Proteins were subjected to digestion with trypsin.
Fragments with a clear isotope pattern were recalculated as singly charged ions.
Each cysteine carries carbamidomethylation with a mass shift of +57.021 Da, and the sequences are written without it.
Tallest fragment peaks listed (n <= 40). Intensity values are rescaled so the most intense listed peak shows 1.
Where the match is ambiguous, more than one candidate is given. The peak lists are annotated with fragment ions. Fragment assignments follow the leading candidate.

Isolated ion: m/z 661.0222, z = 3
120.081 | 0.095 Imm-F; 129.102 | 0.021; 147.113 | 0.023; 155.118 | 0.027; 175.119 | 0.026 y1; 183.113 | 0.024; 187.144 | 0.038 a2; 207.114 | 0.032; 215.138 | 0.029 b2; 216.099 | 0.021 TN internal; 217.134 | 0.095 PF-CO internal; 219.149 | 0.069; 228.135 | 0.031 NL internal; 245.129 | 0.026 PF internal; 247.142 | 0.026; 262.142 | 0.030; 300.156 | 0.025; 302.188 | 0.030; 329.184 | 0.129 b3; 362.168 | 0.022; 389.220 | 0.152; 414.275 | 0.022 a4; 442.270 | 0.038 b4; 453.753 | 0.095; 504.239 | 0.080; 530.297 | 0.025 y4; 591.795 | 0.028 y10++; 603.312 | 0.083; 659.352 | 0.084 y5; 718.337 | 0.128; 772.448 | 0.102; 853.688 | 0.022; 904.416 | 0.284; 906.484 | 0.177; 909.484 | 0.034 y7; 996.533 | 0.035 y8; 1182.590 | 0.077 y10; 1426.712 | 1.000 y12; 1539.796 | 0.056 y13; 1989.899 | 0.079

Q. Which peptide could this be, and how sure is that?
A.
1. ITNLIPFDASHIEQLNR [0.99]

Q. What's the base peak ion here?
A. m/z 1426.712 is assigned as y12, that is, the last 12 residues (PFDASHIEQLNR), charge 1+.

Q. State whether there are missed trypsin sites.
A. The peptide contains none.

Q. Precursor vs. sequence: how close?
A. m/z calculated: 661.0216. Resulting error: +1.0 ppm.